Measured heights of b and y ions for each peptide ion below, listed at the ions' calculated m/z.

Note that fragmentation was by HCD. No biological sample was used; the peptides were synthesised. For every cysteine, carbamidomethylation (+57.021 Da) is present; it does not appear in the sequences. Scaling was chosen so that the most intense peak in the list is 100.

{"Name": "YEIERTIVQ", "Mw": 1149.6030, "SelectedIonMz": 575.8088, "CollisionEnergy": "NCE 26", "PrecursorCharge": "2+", "Mz": [293.11, 396.70, 406.20, 429.76, 616.38, 691.34, 745.42, 792.39, 858.50, 987.55], "h": [73, 4, 4, 2, 13, 5, 33, 10, 100, 15], "assignment": ["b2", "b6^2", "b3", "y7^2", "y5", "b5", "y6", "b6", "y7", "y8"]}

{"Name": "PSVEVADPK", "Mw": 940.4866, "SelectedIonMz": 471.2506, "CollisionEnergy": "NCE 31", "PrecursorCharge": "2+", "Mz": [147.11, 185.09, 244.17, 284.16, 359.19, 413.20, 430.23, 512.27, 529.30, 583.31, 658.34, 698.34, 757.41, 844.44], "h": [8, 12, 100, 6, 2, 18, 3, 9, 4, 3, 9, 21, 10, 16], "assignment": ["y1", "b2", "y2", "b3", "y3", "b4", "y4", "b5", "y5", "b6", "y6", "b7", "y7", "y8"]}

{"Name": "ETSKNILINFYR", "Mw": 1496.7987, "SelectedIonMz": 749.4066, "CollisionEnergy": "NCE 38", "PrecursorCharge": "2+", "Mz": [175.12, 231.10, 318.13, 338.18, 446.22, 485.25, 560.27, 590.85, 599.29, 673.35, 712.38, 786.44, 825.46, 938.55, 1052.59, 1180.68, 1267.72], "h": [27, 6, 1, 10, 2, 12, 8, 2, 37, 3, 54, 2, 100, 66, 97, 9, 13], "assignment": ["y1", "b2", "b3", "y2", "b4", "y3", "b5", "y9^2", "y4", "b6", "y5", "b7", "y6", "y7", "y8", "y9", "y10"]}

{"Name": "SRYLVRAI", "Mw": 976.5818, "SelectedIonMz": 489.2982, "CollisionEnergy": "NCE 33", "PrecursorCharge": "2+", "Mz": [132.10, 203.14, 244.14, 359.24, 388.23, 423.75, 458.31, 520.29, 571.39, 619.36, 734.46], "h": [53, 22, 21, 16, 46, 17, 26, 25, 32, 27, 100], "assignment": ["y1", "y2", "b2", "y3", "b6^2", "b7^2", "y4", "b4", "y5", "b5", "y6"]}

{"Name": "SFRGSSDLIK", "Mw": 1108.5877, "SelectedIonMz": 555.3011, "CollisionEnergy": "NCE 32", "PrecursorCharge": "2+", "Mz": [147.11, 235.11, 260.20, 369.16, 373.28, 391.21, 425.71, 622.29, 737.32, 850.41, 963.49], "h": [64, 2, 20, 9, 14, 3, 5, 1, 100, 86, 36], "assignment": ["y1", "b2", "y2", "b7^2", "y3", "b3", "b8^2", "b6", "b7", "b8", "b9"]}

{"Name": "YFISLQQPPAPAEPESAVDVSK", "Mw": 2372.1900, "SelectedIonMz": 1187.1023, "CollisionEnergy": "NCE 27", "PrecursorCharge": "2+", "Mz": [234.14, 311.14, 333.21, 424.22, 448.24, 511.26, 547.31, 614.81, 618.35, 624.34, 705.38, 747.38, 752.40, 834.42, 875.44, 880.46, 931.47, 977.51, 1060.52, 1145.60, 1228.61, 1299.64, 1396.70, 1442.73, 1493.75, 1621.81, 1749.87], "h": [6, 11, 3, 6, 8, 10, 3, 1, 2, 9, 3, 23, 14, 1, 1, 33, 19, 3, 4, 5, 26, 4, 12, 1, 100, 3, 2], "assignment": ["y2", "b2", "y3", "b3", "y4", "b4", "y5", "y12^2", "y6", "b5", "y7", "y15^2", "b6", "y8", "y17^2", "b7", "y9", "b8", "y10", "b10", "y12", "y13", "y14", "b13", "y15", "y16", "y17"]}

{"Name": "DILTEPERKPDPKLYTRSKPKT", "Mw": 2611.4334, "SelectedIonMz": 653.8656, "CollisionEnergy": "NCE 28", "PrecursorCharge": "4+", "Mz": [120.07, 229.12, 342.20, 345.21, 440.27, 443.25, 510.96, 547.32, 572.29, 605.69, 647.84, 659.90, 681.06, 724.07, 757.75, 765.94, 795.45, 831.80, 954.49, 1021.08], "h": [4, 38, 9, 4, 11, 4, 2, 2, 1, 2, 18, 74, 29, 19, 69, 5, 100, 1, 2, 2], "assignment": ["y1", "b2", "b3", "y3", "y11^3", "b4", "y13^3", "y9^2", "b5", "y15^3", "b11^2", "y11^2", "y17^3", "y18^3", "y19^3", "y13^2", "y20^3", "b21^3", "b8", "y17^2"]}

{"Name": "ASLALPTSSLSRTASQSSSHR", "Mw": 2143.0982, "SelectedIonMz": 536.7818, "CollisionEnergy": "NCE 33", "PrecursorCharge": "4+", "Mz": [159.08, 175.12, 272.16, 312.18, 343.20, 351.17, 399.21, 456.28, 486.24, 497.58, 531.26, 558.78, 563.62, 573.27, 601.31, 602.29, 658.84, 701.33, 702.35, 745.87, 788.36, 796.39, 844.92, 901.46, 936.98], "h": [8, 14, 20, 3, 16, 2, 2, 3, 5, 2, 1, 3, 80, 10, 8, 16, 11, 2, 26, 100, 5, 82, 59, 3, 3], "assignment": ["b2", "y1", "b3", "y2", "b4", "y6^2", "y3", "b5", "y4", "y14^3", "y15^3", "y10^2", "y16^3", "y5", "y17^3", "y11^2", "y12^2", "y6", "y13^2", "y14^2", "y7", "y15^2", "y16^2", "y17^2", "y18^2"]}

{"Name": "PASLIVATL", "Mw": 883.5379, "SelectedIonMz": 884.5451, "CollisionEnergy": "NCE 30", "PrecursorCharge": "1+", "Mz": [169.10, 233.15, 256.13, 369.21, 482.30, 581.37, 652.40, 753.45], "h": [8, 3, 33, 100, 88, 31, 11, 6], "assignment": ["b2", "y2", "b3", "b4", "b5", "b6", "b7", "b8"]}